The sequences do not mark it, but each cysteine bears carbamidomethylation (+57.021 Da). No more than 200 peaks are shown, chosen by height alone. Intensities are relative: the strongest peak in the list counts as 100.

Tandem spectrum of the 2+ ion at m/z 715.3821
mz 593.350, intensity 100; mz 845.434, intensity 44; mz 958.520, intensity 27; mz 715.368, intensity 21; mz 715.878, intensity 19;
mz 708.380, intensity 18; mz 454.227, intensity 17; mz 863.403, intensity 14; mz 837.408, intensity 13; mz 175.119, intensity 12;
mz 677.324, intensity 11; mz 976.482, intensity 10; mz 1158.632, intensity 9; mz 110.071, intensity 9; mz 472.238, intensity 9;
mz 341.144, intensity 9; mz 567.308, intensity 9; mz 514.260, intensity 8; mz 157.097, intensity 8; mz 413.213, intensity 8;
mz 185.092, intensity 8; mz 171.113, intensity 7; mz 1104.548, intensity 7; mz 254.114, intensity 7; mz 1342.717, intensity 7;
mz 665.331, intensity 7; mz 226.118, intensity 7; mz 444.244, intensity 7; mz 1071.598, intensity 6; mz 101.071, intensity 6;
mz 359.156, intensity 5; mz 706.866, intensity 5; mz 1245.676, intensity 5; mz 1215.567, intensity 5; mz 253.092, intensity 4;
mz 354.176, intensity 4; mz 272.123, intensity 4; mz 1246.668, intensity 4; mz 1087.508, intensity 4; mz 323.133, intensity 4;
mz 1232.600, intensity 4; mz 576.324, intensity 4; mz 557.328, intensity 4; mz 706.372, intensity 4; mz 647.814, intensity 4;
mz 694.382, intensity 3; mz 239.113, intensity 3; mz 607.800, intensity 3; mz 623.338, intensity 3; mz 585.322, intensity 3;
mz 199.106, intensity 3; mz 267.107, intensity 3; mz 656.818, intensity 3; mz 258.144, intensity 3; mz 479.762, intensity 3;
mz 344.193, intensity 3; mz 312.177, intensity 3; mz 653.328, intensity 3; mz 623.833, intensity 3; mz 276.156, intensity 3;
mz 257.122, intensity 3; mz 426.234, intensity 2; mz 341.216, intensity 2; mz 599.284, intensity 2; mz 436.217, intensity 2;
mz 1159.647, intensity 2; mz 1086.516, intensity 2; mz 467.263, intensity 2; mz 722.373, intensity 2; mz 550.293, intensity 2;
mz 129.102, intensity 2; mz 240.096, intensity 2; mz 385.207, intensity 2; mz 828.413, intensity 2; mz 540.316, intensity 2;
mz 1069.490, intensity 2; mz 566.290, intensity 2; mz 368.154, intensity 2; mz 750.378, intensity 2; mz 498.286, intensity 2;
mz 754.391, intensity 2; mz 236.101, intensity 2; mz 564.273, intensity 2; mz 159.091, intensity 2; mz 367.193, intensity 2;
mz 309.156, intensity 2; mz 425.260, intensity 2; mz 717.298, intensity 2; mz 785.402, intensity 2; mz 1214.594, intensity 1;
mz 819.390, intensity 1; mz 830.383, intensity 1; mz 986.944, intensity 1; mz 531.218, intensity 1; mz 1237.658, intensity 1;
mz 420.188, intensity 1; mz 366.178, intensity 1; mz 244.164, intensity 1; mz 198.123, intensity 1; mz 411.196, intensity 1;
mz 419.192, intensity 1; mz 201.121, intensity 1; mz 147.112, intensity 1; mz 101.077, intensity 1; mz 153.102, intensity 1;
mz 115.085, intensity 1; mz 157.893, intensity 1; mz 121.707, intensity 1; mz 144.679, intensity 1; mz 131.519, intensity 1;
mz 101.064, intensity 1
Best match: SPSSLLHDPALHR, very high, 99%
Modified residues: none; Molecular formula: C62H100N20O19; Monoisotopic mass: 1428.7474 Da; Intensity explained: 60%; Backbone bonds with an ion: 11 of 12; Neutral mass: 1428.750 Da; Order not fixed by the main ion series: P9-A10
Fragment annotation: 110.071 imm. H, 157.097 a(2)+, 175.119 y(1)+, 185.092 b(2)+, 201.121 internal SL, 253.092 internal HD, 254.114 b(3)-H2O+, 272.123 b(3)+, 312.177 y(2)+, 341.144 b(4)-H2O+, 359.156 b(4)+, 366.178 internal LHD, 385.207 internal PSSL, 425.260 y(3)+, 444.244 a(5)+, 454.227 b(5)-H2O+, 472.238 b(5)+, 479.762 y(8)++, 557.328 a(6)+, 567.308 b(6)-H2O+, 576.324 y(5)-NH3+, 585.322 b(6)+, 593.350 y(5)+, 623.338 y(11)++, 694.382 a(7)+, 706.372 parent-H2O++, 706.866 parent-NH3++, 708.380 y(6)+, 722.373 b(7)+, 819.390 b(8)-H2O+, 828.413 y(7)-NH3+, 837.408 b(8)+, 845.434 y(7)+, 958.520 y(8)+, 1071.598 y(9)+, 1158.632 y(10)+, 1245.676 y(11)+, 1342.717 y(12)+

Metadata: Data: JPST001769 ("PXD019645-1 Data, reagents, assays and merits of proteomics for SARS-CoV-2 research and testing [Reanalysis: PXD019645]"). Proteins were cut into peptides with trypsin. The instrument used was Orbitrap Fusion Lumos.